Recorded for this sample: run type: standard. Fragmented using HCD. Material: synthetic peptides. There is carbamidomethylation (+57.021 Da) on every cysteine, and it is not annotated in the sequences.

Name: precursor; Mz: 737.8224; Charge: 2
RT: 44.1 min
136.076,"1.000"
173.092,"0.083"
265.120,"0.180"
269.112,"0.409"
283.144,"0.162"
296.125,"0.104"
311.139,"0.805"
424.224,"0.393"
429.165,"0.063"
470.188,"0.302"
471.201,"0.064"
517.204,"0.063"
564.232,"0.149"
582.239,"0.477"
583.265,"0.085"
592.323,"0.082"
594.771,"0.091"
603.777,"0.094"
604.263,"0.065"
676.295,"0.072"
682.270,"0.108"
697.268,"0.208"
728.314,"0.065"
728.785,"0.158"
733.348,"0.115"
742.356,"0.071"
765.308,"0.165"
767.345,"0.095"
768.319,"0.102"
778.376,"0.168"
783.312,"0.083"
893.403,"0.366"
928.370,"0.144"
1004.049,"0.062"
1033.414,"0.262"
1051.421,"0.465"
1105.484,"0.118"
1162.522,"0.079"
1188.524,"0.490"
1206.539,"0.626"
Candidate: YFLPADADPDTYS
Confidence: confident
Other possibilities: none found
Monoisotopic mass: 1473.6300 Da | Error: +0.2 ppm | Share of listed intensity explained: 76% | Backbone bonds with an ion: 6 of 12 | Neutral mass: 1473.630 Da | Order taken from the database: Y1-F2, P4-A7, P9-D10, Y12-S13
Identified fragments: 269.112 y2, 582.239 y5, 697.268 y6, 1051.421 y10, 311.139 b2, 424.224 b3, 778.376 b7, 893.403 b8, 1105.484 b10, 1206.539 b11, 564.232 y5-18, 1033.414 y10-18, 1188.524 b11-18, 283.144 a2, 265.120 internal-TY, 429.165 internal-DPDT, 470.188 internal-PADAD, 136.076 Imm-Y